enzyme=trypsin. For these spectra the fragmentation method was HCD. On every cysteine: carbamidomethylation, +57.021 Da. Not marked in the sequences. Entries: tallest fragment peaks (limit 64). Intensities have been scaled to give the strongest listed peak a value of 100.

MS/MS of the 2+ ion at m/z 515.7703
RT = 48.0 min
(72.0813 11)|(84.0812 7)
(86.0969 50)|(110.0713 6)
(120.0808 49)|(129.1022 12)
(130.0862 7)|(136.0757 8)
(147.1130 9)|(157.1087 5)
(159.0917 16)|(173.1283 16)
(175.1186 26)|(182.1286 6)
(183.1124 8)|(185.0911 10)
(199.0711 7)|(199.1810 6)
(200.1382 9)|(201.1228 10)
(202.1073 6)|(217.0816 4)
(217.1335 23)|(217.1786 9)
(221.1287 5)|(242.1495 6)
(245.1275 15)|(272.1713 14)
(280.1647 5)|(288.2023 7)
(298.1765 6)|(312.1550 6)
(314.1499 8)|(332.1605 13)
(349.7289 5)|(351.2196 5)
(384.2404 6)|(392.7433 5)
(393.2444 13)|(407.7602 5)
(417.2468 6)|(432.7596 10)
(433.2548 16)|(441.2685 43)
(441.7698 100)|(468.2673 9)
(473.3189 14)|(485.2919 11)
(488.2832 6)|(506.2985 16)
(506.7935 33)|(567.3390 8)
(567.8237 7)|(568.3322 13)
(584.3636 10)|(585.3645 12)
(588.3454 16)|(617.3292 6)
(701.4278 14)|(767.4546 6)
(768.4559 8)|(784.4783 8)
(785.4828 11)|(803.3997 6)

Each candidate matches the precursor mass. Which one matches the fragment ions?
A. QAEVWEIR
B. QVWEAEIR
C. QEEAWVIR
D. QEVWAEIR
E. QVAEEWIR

Which one? B, QVWEAEIR. b and y ions that find a matching peak: 3 for A, 6 for B, 2 for C, 4 for D and 3 for E.

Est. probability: 0.99
Peak annotations: 72.0813 imm. V, 86.0969 imm. L/I, 157.1087 y1-18, 159.0917 imm. W, 175.1186 y1, 200.1382 a2, 288.2023 y2, 417.2468 y3, 488.2832 y4, 617.3292 y5, 803.3997 y6